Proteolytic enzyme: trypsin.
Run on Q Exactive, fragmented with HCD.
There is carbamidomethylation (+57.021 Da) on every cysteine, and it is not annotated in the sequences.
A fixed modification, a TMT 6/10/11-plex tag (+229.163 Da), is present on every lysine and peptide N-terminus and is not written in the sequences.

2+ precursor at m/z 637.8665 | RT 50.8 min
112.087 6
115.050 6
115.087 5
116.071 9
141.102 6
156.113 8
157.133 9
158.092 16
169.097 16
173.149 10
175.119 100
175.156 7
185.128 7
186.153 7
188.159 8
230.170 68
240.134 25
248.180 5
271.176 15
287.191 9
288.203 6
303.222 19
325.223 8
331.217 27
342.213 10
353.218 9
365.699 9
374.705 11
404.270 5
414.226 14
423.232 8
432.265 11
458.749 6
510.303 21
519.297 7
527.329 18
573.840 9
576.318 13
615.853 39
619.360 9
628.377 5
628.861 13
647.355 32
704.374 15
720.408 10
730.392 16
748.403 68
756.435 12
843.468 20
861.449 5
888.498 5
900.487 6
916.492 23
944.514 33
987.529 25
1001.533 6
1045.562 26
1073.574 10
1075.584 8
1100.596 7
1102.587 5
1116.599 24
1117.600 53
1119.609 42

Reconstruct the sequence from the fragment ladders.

A neutral mass of 1273.718 Da follows from the precursor at m/z 637.8665 with charge 2+.

y ions in order from the C-terminus, measured from water plus a proton (19.018):
y1 175.119: +156.101 = R
y2 288.203: +113.084 = L/I
y(n) 527.329: +239.126 = a gap that this step does not resolve
y(n) 628.377: +101.048 = T
y(n) 756.435: +128.058 = a gap, perhaps Q, or A + G
y(n) 843.468: +87.033 = S
y(n) 944.514: +101.046 = T
Mass difference, last y ion to MH+: 330.21 = T with the terminal +229.16

Series: b; read from: N-terminus; start: a proton (1.007):
b1 331.217: +330.210 = T with the terminal +229.16
b2 432.265: +101.048 = T
b3 519.297: +87.032 = S
b4 576.318: +57.021 = G
b5 647.355: +71.037 = A
b6 748.403: +101.048 = T
b8 916.492: +168.089 = a gap, perhaps A + P
b9 987.529: +71.037 = A
Remaining mass between the last b ion and MH+ - H2O: 269.19 = a gap, perhaps L/I + R

So far the sequence reads TTSGAT[gap 168.089]ALR, with masses in place of the unread parts. L = Leu or Ile.

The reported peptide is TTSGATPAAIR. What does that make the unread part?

168.089 = PA (calculated 168.090)
Whole peptide: calculated 1273.719 Da, measured 1273.718.

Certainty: 99%
What each peak is: y1 = 175.12 | cleaved tag = 230.17 | b6 = 748.40 | y10 = 944.51 | b5 = 647.36 | b1 = 331.22 | internal PAA = 240.13 | b9 = 987.53 | b8 = 916.49 | y5-NH3 = 510.30 | y9 = 843.47 | a1 = 303.22 | y5 = 527.33 | internal PA = 169.10 | b6-H2O = 730.39 | y1-NH3 = 158.09 | y2-NH3 = 271.18 | b4 = 576.32 | precursor-H2O(2+) = 628.86 | y8 = 756.44 | b2 = 432.27 | a6 = 720.41 | y3-NH3 = 342.21 | internal AI-CO = 157.13 | internal PAAI = 353.22 | a5 = 619.36 | b3 = 519.30 | internal AI = 185.13 | Imm-R-NH3 = 112.09 | internal PA-CO = 141.10 | y2 = 288.20 | a8 = 888.50 | y6 = 628.38 | a2 = 404.27